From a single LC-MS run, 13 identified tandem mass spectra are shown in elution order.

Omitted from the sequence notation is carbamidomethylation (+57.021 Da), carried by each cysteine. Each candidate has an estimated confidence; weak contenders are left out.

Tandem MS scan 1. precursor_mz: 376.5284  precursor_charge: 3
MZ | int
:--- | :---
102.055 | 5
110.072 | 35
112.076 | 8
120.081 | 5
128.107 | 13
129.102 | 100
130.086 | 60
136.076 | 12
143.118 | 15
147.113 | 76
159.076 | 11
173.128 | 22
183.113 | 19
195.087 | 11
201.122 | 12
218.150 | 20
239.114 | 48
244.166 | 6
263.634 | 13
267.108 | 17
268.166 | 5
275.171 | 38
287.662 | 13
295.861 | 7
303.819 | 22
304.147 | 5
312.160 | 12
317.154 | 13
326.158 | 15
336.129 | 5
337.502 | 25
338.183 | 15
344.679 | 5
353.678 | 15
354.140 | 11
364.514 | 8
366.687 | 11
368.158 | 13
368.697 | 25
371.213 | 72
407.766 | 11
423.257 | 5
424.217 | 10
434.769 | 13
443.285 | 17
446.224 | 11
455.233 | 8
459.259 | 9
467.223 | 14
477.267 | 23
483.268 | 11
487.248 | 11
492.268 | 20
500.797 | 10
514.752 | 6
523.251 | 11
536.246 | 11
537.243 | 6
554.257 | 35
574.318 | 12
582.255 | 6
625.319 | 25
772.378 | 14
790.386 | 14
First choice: VTHESPTTGAK
Assignment confidence: very high
Assigned peaks: 102.055: immonium E | 110.072: immonium H | 129.102: y1-18 | 130.086: y1-17 | 147.113: y1 | 159.076: internal TG | 173.128: a2 | 183.113: b2-18 | 201.122: b2 | 218.150: y2 | 239.114: internal TH | 267.108: internal HE | 275.171: y3 | 287.662: y6^2 | 317.154: b6-18^2 | 326.158: b6^2 | 336.129: internal HES-18 | 338.183: b3 | 354.140: internal HES | 368.158: internal THE | 459.259: y5-18 | 467.223: b4 | 477.267: y5 | 514.752: y10^2 | 536.246: b5-18 | 554.257: b5 | 574.318: y6 | 772.378: y8-18 | 790.386: y8

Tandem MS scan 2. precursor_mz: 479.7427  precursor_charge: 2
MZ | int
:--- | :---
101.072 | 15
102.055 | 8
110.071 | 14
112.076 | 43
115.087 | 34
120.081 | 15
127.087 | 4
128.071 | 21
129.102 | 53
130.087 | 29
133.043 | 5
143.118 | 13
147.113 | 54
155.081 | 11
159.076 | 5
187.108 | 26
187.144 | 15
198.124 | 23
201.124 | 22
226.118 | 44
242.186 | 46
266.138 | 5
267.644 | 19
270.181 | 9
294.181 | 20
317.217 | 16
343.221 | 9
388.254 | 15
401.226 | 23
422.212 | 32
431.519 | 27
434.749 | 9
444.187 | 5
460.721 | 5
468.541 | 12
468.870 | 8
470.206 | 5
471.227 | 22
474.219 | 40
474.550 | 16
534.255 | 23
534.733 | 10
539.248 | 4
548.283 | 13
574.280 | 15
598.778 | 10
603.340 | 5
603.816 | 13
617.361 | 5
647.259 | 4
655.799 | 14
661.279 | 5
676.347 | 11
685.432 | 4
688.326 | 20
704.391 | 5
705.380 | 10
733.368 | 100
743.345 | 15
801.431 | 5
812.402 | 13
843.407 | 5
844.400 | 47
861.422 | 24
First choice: PQGGACAGLK
Assignment confidence: very high
Assigned peaks: 101.072: immonium Q | 129.102: y1-18 | 130.087: y1-17 | 133.043: immonium C(cam) | 147.113: y1 | 198.124: a2 | 226.118: b2 | 242.186: y2-18 | 266.138: y5-17^2 | 317.217: y3 | 388.254: y4 | 471.227: p-17^2 | 548.283: y5 | 676.347: y7 | 733.368: y8 | 844.400: y9-17 | 861.422: y9

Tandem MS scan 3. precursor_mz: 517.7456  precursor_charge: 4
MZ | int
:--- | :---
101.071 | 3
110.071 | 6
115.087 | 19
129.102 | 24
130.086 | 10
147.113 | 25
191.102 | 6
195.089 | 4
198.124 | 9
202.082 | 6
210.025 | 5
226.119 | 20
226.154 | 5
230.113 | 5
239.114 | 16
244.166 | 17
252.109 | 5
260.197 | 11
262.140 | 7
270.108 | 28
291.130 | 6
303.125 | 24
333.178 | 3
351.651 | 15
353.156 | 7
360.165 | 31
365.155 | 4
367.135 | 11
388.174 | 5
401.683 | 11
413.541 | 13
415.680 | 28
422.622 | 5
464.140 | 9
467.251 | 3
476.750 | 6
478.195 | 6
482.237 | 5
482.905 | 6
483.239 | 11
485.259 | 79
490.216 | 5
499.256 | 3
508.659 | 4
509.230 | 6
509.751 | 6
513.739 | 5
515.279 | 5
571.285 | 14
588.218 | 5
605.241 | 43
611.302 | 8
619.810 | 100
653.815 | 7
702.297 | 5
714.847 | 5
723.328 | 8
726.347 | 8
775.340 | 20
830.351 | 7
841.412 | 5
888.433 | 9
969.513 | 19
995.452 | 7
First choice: THNHDPQPGDPNSRPSSPK
Assignment confidence: very high
Assigned peaks: 101.071: immonium Q | 110.071: immonium H | 129.102: y1-18 | 130.086: y1-17 | 147.113: y1 | 198.124: internal PQ-28 | 202.082: internal NS | 226.119: internal PQ | 226.154: y2-18 | 239.114: b2 | 244.166: y2 | 252.109: internal HN | 270.108: internal PGD | 303.125: b5^2 | 351.651: b6^2 | 353.156: b3 | 367.135: internal NHD | 413.541: y12^3 | 415.680: b7^2 | 476.750: y9-17^2 | 485.259: y9^2 | 490.216: b4 | 515.279: y5 | 571.285: y11^2 | 588.218: b5-17 | 605.241: b5 | 611.302: y12-17^2 | 619.810: y12^2 | 702.297: b6 | 830.351: b7 | 969.513: y9

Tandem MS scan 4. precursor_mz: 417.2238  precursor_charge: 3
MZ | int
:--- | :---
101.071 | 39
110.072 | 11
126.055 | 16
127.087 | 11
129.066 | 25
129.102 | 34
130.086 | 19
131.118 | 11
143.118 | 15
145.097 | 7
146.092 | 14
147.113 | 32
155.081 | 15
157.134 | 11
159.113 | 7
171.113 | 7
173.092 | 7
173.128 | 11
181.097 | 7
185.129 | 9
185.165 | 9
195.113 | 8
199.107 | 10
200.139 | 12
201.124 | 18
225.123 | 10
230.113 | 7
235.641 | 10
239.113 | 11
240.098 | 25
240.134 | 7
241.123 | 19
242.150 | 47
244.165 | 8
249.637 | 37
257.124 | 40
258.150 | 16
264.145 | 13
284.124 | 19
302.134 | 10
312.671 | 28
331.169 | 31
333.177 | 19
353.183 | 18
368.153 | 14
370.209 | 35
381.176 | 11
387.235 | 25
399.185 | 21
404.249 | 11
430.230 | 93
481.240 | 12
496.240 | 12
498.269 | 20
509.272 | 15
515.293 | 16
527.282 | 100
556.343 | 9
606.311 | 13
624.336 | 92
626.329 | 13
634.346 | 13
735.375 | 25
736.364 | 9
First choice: IQQQQPPPGEK
Assignment confidence: very high
Assigned peaks: 101.071: immonium Q | 127.087: internal PG-28 | 129.102: y1-18 | 130.086: y1-17 | 147.113: y1 | 155.081: internal PG | 195.113: internal PP | 225.123: b2-17 | 242.150: b2 | 257.124: internal QQ | 264.145: y5^2 | 284.124: internal PGE | 312.671: y6^2 | 333.177: y3 | 353.183: b3-17 | 370.209: b3 | 381.176: internal PPGE | 430.230: y4 | 481.240: b4-17 | 498.269: b4 | 509.272: y5-18 | 527.282: y5 | 624.336: y6 | 626.329: b5 | 735.375: y7-17

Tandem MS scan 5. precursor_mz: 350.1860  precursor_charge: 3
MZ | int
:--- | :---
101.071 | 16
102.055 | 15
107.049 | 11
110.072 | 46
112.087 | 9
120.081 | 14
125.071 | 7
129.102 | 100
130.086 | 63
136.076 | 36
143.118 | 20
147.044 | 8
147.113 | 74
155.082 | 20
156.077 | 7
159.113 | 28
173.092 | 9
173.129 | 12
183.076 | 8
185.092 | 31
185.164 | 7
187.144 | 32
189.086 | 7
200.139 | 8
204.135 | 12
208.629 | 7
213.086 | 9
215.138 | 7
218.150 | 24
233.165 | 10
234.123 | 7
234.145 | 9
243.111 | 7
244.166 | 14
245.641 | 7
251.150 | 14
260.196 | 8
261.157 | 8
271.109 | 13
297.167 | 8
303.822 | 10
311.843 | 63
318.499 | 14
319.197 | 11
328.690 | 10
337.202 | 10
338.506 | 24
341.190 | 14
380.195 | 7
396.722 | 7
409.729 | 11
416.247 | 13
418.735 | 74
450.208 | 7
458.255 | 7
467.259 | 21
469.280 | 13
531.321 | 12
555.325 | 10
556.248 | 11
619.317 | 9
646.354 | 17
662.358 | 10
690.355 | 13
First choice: DPYRTPTAK
Assignment confidence: very high
Assigned peaks: 112.087: immonium R-17 | 129.102: y1-18 | 130.086: y1-17 | 136.076: immonium Y | 147.113: y1 | 185.092: a2 | 200.139: y2-18 | 208.629: y4^2 | 213.086: b2 | 218.150: y2 | 311.843: y8^3 | 319.197: y3 | 328.690: y6-17^2 | 337.202: y6^2 | 409.729: y7-18^2 | 416.247: y4 | 418.735: y7^2 | 458.255: y8-18^2 | 467.259: y8^2

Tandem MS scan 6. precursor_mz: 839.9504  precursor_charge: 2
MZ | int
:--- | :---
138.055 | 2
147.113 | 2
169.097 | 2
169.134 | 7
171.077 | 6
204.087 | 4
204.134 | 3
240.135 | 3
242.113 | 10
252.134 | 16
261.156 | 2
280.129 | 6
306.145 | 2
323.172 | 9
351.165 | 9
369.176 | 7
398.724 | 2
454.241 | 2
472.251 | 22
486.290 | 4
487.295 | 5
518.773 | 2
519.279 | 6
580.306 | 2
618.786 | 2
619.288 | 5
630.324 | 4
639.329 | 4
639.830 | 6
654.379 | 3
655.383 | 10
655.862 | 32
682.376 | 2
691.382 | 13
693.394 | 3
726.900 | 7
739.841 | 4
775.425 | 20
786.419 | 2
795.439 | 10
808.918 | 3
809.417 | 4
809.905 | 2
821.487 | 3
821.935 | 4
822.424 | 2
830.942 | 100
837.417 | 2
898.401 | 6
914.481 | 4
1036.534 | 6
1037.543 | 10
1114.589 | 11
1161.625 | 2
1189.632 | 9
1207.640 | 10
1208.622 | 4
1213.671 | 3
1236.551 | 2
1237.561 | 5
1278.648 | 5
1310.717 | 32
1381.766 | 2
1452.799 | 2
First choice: EPAAPVSIQRSAPGGGGK
Assignment confidence: very high
Assigned peaks: 147.113: y1 | 169.097: internal PA | 204.134: y2 | 240.135: internal PAA | 261.156: y3 | 280.129: b3-18 | 351.165: b4-18 | 369.176: b4 | 472.251: y6 | 630.324: y8 | 655.862: y14^2 | 682.376: y15-18^2 | 691.382: y15^2 | 726.900: y16^2 | 775.425: y17^2 | 786.419: y9 | 830.942: p-18^2 | 914.481: y10 | 1114.589: y12 | 1189.632: b12-18 | 1207.640: b12 | 1213.671: y13 | 1310.717: y14 | 1381.766: y15 | 1452.799: y16

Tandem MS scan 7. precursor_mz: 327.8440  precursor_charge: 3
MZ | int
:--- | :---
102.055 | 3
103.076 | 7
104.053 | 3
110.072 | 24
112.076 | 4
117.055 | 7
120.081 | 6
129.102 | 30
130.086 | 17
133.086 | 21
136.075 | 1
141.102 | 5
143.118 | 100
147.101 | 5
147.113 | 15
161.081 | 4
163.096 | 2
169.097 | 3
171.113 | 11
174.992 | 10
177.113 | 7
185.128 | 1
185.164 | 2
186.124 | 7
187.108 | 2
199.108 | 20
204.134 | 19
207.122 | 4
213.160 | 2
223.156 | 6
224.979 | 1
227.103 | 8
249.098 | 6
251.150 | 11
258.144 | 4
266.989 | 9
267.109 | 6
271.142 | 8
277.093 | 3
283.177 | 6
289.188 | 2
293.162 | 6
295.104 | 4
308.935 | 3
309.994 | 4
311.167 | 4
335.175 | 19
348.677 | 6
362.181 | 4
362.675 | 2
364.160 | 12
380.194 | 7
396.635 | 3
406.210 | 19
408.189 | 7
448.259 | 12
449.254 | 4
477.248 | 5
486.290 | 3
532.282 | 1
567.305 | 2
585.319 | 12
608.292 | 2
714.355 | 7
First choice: GIPEHLMGK
Assignment confidence: very high
Assigned peaks: 102.055: immonium E | 104.053: immonium M | 110.072: immonium H | 129.102: y1-18 | 130.086: y1-17 | 143.118: a2 | 147.113: y1 | 171.113: b2 | 186.124: y2-18 | 187.108: y2-17 | 199.108: internal PE-28 | 204.134: y2 | 223.156: internal HL-28 | 227.103: internal PE | 249.098: internal EH-18 | 251.150: internal HL | 267.109: internal EH | 271.142: y7^3 | 293.162: y5^2 | 335.175: y3 | 348.677: y6-18^2 | 362.181: internal EHL-18 | 364.160: internal PEH | 380.194: internal EHL | 406.210: y7^2 | 448.259: y4 | 477.248: internal IPEH | 585.319: y5 | 714.355: y6

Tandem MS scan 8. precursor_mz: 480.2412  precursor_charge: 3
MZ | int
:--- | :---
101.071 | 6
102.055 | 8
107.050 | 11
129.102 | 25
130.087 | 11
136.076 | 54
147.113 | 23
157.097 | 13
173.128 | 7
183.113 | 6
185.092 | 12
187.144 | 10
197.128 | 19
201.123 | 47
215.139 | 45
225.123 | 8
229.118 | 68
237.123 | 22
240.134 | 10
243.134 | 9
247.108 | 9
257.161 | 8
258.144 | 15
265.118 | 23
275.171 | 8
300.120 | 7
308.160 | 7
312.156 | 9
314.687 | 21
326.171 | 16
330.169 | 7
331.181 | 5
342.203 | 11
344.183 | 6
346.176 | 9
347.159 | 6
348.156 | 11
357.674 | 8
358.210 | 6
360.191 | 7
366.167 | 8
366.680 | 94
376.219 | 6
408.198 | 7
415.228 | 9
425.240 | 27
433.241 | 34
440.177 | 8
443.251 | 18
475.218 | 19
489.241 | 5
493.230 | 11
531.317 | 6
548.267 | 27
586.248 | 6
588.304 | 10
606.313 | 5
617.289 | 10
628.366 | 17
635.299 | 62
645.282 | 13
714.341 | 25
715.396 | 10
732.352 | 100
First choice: VEITYTPSDGTQK
Assignment confidence: very high
Assigned peaks: 101.071: immonium Q | 102.055: immonium E | 129.102: y1-18 | 130.087: y1-17 | 136.076: immonium Y | 147.113: y1 | 157.097: internal PS-28 | 185.092: internal PS | 187.144: internal IT-28 | 197.128: internal IT-18 | 201.123: a2 | 215.139: internal IT | 225.123: internal EI-18 | 229.118: b2 | 237.123: internal TY-28 | 243.134: internal EI | 247.108: internal TY-18 | 257.161: y2-18 | 258.144: y2-17 | 265.118: internal TY | 275.171: y2 | 300.120: internal PSD | 326.171: internal EIT-18 | 342.203: b3 | 344.183: internal EIT | 348.156: internal TYT-18 | 357.674: y7-18^2 | 358.210: y3-18 | 366.167: internal TYT | 366.680: y7^2 | 376.219: y3 | 408.198: y8-18^2 | 415.228: y4-18 | 425.240: b4-18 | 433.241: y4 | 443.251: b4 | 548.267: y5 | 586.248: internal PSDGTQ | 588.304: b5-18 | 606.313: b5 | 617.289: y6-18 | 635.299: y6 | 714.341: y7-18 | 732.352: y7

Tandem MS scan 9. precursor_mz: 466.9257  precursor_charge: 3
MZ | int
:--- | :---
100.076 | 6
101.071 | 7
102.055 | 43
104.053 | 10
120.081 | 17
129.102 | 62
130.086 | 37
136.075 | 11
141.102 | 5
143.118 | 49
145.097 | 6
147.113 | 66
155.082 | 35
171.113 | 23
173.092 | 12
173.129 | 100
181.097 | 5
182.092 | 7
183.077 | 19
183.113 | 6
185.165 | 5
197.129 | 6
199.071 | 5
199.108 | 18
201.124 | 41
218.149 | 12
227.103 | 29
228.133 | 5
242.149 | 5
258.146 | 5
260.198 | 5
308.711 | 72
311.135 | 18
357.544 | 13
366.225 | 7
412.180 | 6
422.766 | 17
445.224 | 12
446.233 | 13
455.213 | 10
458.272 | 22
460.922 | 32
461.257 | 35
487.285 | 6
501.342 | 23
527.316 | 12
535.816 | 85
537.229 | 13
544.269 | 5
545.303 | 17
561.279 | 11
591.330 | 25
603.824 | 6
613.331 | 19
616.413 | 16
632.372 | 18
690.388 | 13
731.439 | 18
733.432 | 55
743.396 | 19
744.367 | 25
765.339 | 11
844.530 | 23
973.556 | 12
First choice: QAEPELDLRSIK
Assignment confidence: very high
Assigned peaks: 101.071: a1 | 102.055: immonium E | 129.102: y1-18 | 130.086: y1-17 | 147.113: y1 | 173.129: internal SI-28 | 182.092: b2-18 | 183.077: b2-17 | 183.113: internal SI-18 | 199.108: internal EP-28 | 201.124: internal SI | 227.103: internal EP | 260.198: y2 | 308.711: y5^2 | 311.135: b3-18 | 357.544: y9^3 | 366.225: y6^2 | 422.766: y7^2 | 455.213: internal PELD | 460.922: p-18^3 | 461.257: p-18^3 isotope | 487.285: y8^2 | 535.816: y9^2 | 537.229: b5-18 | 561.279: b10-18^2 | 591.330: y10-18^2 | 616.413: y5 | 731.439: y6 | 765.339: b7-18 | 844.530: y7 | 973.556: y8

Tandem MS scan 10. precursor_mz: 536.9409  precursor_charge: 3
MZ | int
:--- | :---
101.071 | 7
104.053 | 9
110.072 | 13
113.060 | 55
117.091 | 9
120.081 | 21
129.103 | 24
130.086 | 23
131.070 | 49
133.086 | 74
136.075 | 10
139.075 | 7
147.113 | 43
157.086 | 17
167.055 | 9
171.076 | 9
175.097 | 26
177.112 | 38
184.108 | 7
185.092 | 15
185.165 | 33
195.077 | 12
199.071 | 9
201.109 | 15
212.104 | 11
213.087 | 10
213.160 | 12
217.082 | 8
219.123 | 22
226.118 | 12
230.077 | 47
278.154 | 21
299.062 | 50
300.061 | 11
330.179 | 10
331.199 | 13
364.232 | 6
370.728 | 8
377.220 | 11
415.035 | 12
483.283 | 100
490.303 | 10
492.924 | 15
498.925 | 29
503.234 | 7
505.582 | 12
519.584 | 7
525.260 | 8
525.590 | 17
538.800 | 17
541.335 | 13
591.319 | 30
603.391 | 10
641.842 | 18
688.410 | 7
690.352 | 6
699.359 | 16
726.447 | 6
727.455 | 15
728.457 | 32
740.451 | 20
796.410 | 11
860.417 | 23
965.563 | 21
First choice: NPN(deam)TSEPQHLLVMK
Assignment confidence: high
Assigned peaks: 101.071: immonium Q | 104.053: immonium M | 110.072: immonium H | 129.103: y1-18 | 130.086: y1-17 | 147.113: y1 | 184.108: a2 | 195.077: b2-17 | 212.104: b2 | 278.154: y2 | 364.232: internal HLL | 370.728: y6^2 | 377.220: y3 | 483.283: y8^2 | 490.303: y4 | 498.925: y13^3 | 538.800: y9-18^2 | 591.319: y10^2 | 603.391: y5 | 641.842: y11^2 | 688.410: internal PQHLLV | 690.352: y12-18^2 | 699.359: y12^2 | 740.451: y6 | 965.563: y8

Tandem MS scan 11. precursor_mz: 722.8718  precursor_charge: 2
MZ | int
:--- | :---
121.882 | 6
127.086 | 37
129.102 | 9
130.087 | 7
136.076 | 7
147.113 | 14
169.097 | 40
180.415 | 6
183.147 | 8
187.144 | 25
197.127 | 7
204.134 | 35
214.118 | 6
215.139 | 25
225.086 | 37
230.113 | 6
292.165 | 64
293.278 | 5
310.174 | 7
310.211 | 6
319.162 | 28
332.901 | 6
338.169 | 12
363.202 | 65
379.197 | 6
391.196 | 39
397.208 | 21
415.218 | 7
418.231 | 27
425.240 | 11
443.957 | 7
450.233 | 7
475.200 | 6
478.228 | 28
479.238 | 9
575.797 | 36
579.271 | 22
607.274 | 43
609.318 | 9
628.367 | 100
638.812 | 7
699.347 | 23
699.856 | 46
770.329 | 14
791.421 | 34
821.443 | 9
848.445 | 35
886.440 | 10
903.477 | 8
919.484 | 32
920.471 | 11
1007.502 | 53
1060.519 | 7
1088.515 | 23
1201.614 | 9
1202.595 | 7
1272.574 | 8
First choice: (ac)-PNLASEYPIVDGK
Assignment confidence: very high
Assigned peaks: 129.102: y1-18 | 130.087: y1-17 | 136.076: immonium Y | 147.113: y1 | 204.134: y2 | 310.211: internal PIV | 319.162: y3 | 418.231: y4 | 425.240: internal PIVD | 628.367: y6 | 791.421: y7 | 920.471: y8 | 1007.502: y9 | 1060.519: y10-18

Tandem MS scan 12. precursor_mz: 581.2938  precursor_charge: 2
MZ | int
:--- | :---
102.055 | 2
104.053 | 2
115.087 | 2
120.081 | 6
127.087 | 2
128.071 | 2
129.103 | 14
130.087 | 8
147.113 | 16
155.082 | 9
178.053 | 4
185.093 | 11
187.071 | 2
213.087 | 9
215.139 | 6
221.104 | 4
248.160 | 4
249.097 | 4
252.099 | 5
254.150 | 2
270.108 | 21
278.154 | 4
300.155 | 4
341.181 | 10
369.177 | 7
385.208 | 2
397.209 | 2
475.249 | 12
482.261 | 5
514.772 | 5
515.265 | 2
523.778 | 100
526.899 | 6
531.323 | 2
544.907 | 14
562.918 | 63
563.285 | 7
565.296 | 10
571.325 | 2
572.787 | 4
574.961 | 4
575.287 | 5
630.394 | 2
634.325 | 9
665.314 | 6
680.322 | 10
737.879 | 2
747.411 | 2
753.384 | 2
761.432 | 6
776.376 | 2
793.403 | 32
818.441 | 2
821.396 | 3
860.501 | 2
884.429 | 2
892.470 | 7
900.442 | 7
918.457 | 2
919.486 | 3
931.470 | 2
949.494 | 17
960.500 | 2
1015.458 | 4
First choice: DPGVLDRMMK
Assignment confidence: very high
Assigned peaks: 104.053: immonium M | 127.087: internal PG-28 | 129.103: y1-18 | 130.087: y1-17 | 147.113: y1 | 155.082: internal PG | 185.093: a2 | 213.087: b2 | 252.099: b3-18 | 254.150: internal PGV | 270.108: b3 | 278.154: y2 | 341.181: a4 | 369.177: b4 | 385.208: internal GVLD | 397.209: y6^2 | 475.249: y8^2 | 482.261: b5 | 514.772: y9-18^2 | 515.265: y9-17^2 | 523.778: y9^2 | 565.296: y4 | 680.322: y5 | 753.384: b7 | 776.376: y6-17 | 793.403: y6 | 884.429: b8 | 892.470: y7 | 949.494: y8

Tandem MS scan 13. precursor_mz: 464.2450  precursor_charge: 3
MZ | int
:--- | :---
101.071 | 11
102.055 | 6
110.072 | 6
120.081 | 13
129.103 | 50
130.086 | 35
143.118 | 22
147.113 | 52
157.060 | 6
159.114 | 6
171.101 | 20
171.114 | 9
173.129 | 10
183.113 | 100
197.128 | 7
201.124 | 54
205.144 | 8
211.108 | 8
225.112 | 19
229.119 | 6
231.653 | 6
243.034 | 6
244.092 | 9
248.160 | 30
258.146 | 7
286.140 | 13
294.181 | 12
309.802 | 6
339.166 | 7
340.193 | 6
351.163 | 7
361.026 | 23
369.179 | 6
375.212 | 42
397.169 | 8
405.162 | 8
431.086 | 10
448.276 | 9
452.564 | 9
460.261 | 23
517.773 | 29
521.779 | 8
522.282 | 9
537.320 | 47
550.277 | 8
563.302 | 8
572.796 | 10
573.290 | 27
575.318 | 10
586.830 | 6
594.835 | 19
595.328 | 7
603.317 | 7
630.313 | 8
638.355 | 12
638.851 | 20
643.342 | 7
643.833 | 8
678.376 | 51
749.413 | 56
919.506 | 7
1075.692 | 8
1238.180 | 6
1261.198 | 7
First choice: N(deam)SDIRGALDSITK
Assignment confidence: very high
Assigned peaks: 129.103: y1-18 | 130.086: y1-17 | 147.113: y1 | 248.160: y2 | 448.276: y4 | 537.320: y10^2 | 563.302: y5 | 594.835: y11^2 | 638.355: y12^2

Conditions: The biological source of the sample is Homo sapiens. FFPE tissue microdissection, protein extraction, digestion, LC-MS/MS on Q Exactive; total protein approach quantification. Conditions of this sample: material: colorectal tissue, microdissected cells (FFPE); clinical group: normal mucosa. Proteins were digested with trypsin. Fragment ions were generated by HCD.